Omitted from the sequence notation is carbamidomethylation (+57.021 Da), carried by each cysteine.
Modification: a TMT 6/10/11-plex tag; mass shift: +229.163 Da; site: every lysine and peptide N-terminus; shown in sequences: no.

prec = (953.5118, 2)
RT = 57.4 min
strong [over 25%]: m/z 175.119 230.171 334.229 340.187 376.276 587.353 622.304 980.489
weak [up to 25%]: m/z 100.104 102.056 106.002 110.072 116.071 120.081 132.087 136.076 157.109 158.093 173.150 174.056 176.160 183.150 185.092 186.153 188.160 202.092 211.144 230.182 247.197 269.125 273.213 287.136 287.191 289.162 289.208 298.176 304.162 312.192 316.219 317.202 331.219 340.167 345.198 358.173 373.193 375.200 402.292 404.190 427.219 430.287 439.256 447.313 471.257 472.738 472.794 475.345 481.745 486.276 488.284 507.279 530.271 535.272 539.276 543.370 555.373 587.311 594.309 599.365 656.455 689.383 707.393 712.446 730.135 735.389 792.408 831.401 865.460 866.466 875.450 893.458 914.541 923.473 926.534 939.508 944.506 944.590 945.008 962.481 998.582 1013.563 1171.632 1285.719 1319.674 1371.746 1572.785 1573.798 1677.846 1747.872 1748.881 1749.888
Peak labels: Imm-E (102.056), y1-H2O (157.109), y1-NH3 (158.093), y1 (175.119), int(PL-CO) (183.150), int(SP) (185.092), int(PL) (211.144), intact tag (230.171), y2-NH3 (287.136), a1 (289.208), int(SPL) (298.176), y2 (304.162), b1 (317.202), int(PLE) (340.187), y3-NH3 (358.173), y3 (375.200), int(SPLE) (427.219), int(PLEV) (439.256), y4-NH3 (471.257), y4 (488.284), b2 (535.272), y5 (587.353), a3 (594.309), b3 (622.304), a4 (707.393), b4 (735.389), b5 (792.408), a6 (865.460), b6-H2O (875.450), b6 (893.458), y8 (926.534), precursor-H2O^2+ (944.506), precursor-H2O^2+ 13C (945.008), b7-H2O (962.481), b7 (980.489), y9 (1013.563), y11 (1171.632), b10 (1319.674), y13 (1371.746), y14-NH3 (1572.785), y14-NH3 13C (1573.798)
First choice: SW(diox)SLGTSPLEVLAER
Estimated confidence: strong
Monoisotopic mass: 1905.0046 Da
Precursor error: +2.3 ppm
Bond coverage: 12 of 14
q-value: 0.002
Protein match: [F-actin]-monooxygenase MICAL3 (Mical3, Q8CJ19)
Species: Mus musculus
Precursor neutral mass: 1905.009 Da

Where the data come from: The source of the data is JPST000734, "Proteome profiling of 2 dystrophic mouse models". The biological source of the sample is Mus musculus. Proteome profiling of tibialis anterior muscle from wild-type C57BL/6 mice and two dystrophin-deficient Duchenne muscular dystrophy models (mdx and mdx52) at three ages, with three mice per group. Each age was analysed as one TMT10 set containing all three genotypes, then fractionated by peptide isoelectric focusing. The sample: strain: C57BL/6 background; material: tibialis anterior muscle; health: mixed: healthy and Duchenne muscular dystrophy models; time: 16 weeks of age; multiplexed genotypes: wild type, mdx, mdx52 (3 mice each); fraction: IEF fraction 54. Protein digestion was performed with trypsin. Peptides were fragmented with HCD and the spectra were recorded on Q Exactive.